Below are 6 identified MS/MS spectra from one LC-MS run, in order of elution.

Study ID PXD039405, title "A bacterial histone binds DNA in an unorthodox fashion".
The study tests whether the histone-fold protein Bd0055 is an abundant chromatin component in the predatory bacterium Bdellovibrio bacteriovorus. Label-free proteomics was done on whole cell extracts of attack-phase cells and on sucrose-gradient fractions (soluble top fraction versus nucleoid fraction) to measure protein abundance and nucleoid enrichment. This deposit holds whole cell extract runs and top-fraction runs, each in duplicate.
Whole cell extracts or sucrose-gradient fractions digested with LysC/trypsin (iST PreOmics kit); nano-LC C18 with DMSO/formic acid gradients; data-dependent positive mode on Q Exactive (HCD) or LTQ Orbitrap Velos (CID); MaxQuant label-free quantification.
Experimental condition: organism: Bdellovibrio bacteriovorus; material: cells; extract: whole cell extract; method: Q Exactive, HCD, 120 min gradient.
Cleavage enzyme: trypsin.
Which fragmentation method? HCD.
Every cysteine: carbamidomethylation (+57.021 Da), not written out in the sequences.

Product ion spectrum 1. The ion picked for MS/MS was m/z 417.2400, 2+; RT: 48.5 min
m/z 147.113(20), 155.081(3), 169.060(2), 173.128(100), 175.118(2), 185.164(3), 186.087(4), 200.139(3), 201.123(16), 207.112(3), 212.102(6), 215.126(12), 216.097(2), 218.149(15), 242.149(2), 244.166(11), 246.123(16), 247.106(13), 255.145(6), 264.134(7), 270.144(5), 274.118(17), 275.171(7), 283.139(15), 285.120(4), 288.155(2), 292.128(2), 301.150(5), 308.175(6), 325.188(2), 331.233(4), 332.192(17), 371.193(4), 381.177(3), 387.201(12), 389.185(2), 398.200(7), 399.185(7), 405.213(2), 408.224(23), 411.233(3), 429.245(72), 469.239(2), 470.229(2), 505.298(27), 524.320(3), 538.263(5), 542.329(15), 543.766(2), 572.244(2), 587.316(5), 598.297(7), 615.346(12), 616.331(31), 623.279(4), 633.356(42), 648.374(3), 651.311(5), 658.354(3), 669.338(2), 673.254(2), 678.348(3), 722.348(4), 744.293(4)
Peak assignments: y1 +K 147.113, y2 +A 218.149, y3 +L 331.233, y5 +SS 505.298, y6 +Q 633.356, b2 +SL 201.123, b6 616.331, y2-H2O 200.139, y6-H2O 615.346, y6-H2O(2+) 308.175, b4-H2O 398.200, b4-NH3 399.185, a2 173.128, int. QS 216.097, int. LQ 242.149, int. SSL-H2O 270.144, int. SSL 288.155
Likeliest peptide: SLQSSLAK
ID confidence: 0.95
PTMs: none
Formula: C35H64N10O13
Monoisotopic mass: 832.4654 Da
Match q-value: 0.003
Taxon: Bdellovibrio bacteriovorus
Measured neutral mass: 832.465 Da
Order taken from the database: S1-L2
Likely co-fragmented peptide: QYLPGGAK (2+), giving y3 275.171, b2 292.128, y4 332.192, b3 405.213, y5 429.245, y6 542.329

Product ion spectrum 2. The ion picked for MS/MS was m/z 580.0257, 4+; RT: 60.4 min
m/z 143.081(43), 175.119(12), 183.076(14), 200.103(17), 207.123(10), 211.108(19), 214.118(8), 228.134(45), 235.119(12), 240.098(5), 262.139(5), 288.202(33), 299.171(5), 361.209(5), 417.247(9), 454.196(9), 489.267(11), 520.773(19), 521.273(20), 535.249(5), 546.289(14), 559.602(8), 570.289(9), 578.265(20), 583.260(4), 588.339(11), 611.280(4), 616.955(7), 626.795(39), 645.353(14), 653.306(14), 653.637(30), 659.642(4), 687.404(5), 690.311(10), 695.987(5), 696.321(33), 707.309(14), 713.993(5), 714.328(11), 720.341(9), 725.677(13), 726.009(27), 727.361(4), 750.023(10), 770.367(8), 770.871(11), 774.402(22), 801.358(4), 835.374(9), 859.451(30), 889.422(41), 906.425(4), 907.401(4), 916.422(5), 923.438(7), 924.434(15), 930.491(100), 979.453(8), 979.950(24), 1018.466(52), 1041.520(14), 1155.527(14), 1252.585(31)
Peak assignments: y1 +R 175.119, y2 +L 288.202, y3 +E 417.247, y4 +E 546.289, y5 +V 645.353, y6 +E 774.402, y7 +D 889.422, y8 +E 1018.466, y9 +H 1155.527, y9(2+) 578.265, y10 +P 1252.585, y10(2+) 626.795, y13(2+) +SSL 770.367, y14(3+) +H 559.602, y16(2+) +GN 924.434, y19(3+) +AQQ 725.677, b2 +AA 143.081, b3 +A 214.118, y17-H2O(2+) 979.453, y17-NH3(2+) 979.950, int. AQ 200.103, int. PH-CO 207.123, int. PH 235.119, y19(3+) isotope 726.009, y13(2+) isotope 770.871
Likeliest peptide: AAAQQGNHSSLPHEDEVEELR
ID confidence: 0.99
PTMs: none
Formula: C95H149N31O37
Monoisotopic mass: 2316.0731 Da
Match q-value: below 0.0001
Taxon: Bdellovibrio bacteriovorus
Measured neutral mass: 2316.074 Da
Order taken from the database: G6-N7, S9-L11

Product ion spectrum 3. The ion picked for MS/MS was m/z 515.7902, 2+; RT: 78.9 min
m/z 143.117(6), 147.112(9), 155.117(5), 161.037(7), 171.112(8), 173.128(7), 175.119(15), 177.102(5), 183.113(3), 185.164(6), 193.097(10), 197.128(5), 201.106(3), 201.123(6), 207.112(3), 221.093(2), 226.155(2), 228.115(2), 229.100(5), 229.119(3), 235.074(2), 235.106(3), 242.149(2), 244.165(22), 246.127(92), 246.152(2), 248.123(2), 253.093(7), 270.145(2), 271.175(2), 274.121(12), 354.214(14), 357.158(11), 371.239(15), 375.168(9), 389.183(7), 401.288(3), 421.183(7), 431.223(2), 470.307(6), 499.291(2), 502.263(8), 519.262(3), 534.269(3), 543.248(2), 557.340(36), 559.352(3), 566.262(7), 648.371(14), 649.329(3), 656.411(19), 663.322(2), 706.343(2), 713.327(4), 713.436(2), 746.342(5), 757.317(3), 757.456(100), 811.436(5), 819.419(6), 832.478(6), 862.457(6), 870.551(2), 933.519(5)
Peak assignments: y1 +R 175.119, y3 +PV 371.239, y4 +V 470.307, y5 +S 557.340, y6 +V 656.411, y7 +T 757.456, y8 +I 870.551, b2 +CI 274.121, b3 +T 375.168, y3-NH3 354.214, b3-H2O 357.158, a2 246.127, int. TV-CO 173.128, int. TV-H2O 183.113, int. VP 197.128, int. TV 201.123
Likeliest peptide: CITVSVPVR
ID confidence: 0.99
PTMs: only the fixed ones
Formula: C44H79N13O13S
Monoisotopic mass: 1029.5641 Da
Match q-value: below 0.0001
Taxon: Bdellovibrio bacteriovorus
Measured neutral mass: 1029.566 Da
Order taken from the database: P7-V8

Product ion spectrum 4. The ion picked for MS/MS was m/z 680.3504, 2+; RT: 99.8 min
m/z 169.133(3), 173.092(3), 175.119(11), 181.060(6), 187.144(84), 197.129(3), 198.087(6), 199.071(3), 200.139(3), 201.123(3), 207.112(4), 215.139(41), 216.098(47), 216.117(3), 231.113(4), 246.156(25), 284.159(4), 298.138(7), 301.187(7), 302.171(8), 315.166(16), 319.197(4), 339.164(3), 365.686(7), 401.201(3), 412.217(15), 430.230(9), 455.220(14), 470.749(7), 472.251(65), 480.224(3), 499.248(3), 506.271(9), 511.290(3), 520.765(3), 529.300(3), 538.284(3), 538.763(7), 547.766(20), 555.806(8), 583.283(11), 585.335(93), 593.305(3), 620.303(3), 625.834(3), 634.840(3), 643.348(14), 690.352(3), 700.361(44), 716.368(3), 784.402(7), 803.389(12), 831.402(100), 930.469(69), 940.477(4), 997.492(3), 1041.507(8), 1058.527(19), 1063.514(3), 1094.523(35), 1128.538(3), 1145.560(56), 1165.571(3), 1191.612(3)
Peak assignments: y1 +R 175.119, y2 +A 246.156, y4 +PE 472.251, y5 +I 585.335, y6 +D 700.361, y7 +M 831.402, y8 +V 930.469, y9 +Q 1058.527, y10 +S 1145.560, b2 +TL 215.139, b3 +S 302.171, b4 +Q 430.230, b5 +V 529.300, y4-NH3 455.220, y9-NH3 1041.507, y9-H2O(2+) 520.765, y10-NH3 1128.538, b2-H2O 197.129, b3-H2O 284.159, b4-H2O 412.217, b5-H2O 511.290, a2 187.144, int. SQ-H2O 198.087, int. LS 201.123, int. SQ 216.098, int. PEA 298.138, int. SQV 315.166
Likeliest peptide: TLSQVMDIPEAR
ID confidence: 0.99
PTMs: none
Formula: C57H98N16O20S
Monoisotopic mass: 1358.6864 Da
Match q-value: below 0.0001
Taxon: Bdellovibrio bacteriovorus
Measured neutral mass: 1358.686 Da
Order taken from the database: T1-L2, P9-E10

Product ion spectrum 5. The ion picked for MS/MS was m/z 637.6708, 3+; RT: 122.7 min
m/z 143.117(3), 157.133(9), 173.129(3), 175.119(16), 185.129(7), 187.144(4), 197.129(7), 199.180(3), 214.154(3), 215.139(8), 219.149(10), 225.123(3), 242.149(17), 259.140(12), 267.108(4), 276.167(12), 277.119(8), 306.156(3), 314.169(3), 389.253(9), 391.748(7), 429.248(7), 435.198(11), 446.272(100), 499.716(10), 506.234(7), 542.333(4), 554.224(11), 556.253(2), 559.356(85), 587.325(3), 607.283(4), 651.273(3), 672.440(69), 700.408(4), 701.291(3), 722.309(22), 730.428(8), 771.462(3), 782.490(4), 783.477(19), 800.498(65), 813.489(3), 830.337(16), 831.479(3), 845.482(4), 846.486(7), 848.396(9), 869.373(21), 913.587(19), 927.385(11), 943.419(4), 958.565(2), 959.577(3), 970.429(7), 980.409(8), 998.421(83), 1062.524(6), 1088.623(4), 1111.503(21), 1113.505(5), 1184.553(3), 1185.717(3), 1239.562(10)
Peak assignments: y1 +R 175.119, y2 +T 276.167, y3 +I 389.253, y4 +G 446.272, y5 +L 559.356, y6 +L 672.440, y7 +Q 800.498, y8 +I 913.587, b3 +APH 306.156, b4 +E 435.198, b5 +A 506.234, b6 +T 607.283, b7 +D 722.309, b8 +F 869.373, b9 +E 998.421, b9(2+) 499.716, b10 +I 1111.503, b10(2+) 556.253, b11 +Q 1239.562, y2-NH3 259.140, y4-NH3 429.248, y5-NH3 542.333, y7-H2O 782.490, y7-NH3 783.477, y7-H2O(2+) 391.748, b9-H2O 980.409, a9 970.429, int. IT-CO 187.144, int. IT-H2O 197.129, int. IQ-CO 214.154, int. IT 215.139, int. IQ 242.149, int. HE 267.108, int. FE 277.119, int. PHEATD 651.273
Likeliest peptide: APHEATDFEIQLLGITR
ID confidence: 0.99
PTMs: none
Formula: C85H135N23O27
Monoisotopic mass: 1909.9898 Da
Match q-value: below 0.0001
Taxon: Bdellovibrio bacteriovorus
Measured neutral mass: 1909.991 Da
Order taken from the database: A1-H3

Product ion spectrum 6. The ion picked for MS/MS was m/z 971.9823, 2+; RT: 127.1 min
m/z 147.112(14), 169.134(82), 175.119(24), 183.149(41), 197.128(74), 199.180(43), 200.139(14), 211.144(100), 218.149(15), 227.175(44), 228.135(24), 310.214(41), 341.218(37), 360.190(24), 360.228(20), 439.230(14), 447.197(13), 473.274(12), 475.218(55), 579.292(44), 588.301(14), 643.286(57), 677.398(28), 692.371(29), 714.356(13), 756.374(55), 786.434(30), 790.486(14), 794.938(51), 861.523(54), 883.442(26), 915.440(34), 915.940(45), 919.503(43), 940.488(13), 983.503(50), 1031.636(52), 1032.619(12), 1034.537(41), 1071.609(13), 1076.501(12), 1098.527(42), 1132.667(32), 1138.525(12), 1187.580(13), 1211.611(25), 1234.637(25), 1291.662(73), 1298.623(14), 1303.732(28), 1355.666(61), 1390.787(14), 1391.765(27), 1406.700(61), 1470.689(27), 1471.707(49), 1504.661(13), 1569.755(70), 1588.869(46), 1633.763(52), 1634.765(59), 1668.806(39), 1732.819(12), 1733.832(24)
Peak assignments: y1 +R 175.119, y3 +TY 439.230, y5 +GM(ox) 643.286, y6 +I 756.374, y8 +NI 983.503, y9 +D 1098.527, y10 +L 1211.611, y12 +GS 1355.666, y13 +D 1470.689, y14 +Y 1633.763, y15 +V 1732.819, y16(2+) +P 915.440, b2 +IP 211.144, b3 +V 310.214, b4 +Y 473.274, b5 +D 588.301, b11 1187.580, y5-CH4SO 579.292, y6-CH4SO 692.371, y8-CH4SO 919.503, y11-CH4SO 1234.637, y12-CH4SO 1291.662, y14-CH4SO 1569.755, y16-CH4SO(2+) 883.442, a2 183.149, int. NII 341.218, int. PVY 360.190, int. PVYD 475.218, y16(2+) isotope 915.940, y14 isotope 1634.765, y15 isotope 1733.832
Likeliest peptide: IPVYDGSLDNIIGM(ox)TYR
ID confidence: 0.99
PTMs: oxidation on M14
Formula: C86H135N21O28S
Monoisotopic mass: 1941.9506 Da
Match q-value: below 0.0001
Taxon: Bdellovibrio bacteriovorus
Measured neutral mass: 1941.950 Da
Order taken from the database: G6-S7, N10-I11, G13-M14, T15-Y16
Likely co-fragmented peptide: IIEPTSGNTGIALAFVAAAK (2+), giving y1 147.112, y2 218.149, b2 227.175, y7 677.398, y8 790.486, y9 861.523, y12 1132.667, y14 1303.732, y17 1588.869